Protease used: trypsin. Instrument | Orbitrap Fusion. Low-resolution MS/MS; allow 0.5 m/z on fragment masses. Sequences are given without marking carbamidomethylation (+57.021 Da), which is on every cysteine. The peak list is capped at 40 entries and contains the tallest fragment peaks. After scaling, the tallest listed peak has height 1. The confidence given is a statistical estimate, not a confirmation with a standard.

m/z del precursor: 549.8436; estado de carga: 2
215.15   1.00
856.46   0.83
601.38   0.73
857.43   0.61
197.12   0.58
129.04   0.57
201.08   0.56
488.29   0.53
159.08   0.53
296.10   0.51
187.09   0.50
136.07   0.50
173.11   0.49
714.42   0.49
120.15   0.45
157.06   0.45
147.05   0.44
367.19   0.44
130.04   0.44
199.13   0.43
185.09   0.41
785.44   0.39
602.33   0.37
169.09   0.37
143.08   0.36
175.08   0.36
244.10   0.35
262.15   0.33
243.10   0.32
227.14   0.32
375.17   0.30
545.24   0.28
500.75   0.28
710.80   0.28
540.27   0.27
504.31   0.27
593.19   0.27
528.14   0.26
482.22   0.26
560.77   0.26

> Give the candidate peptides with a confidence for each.
#1 EIAALLLIDK (confidence 0.99)

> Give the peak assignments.
  147.05 y_1
  262.15 y_2
  375.17 y_3
  488.29 y_4
  601.38 y_5
  714.42 y_6
  785.44 y_7
  856.46 y_8
  243.10 b_2
  129.04 y_1-H2O
  296.10 b_3-H2O
  367.19 b_4-H2O
  593.19 b_6-H2O
  215.15 a_2
  602.33 y_5 13C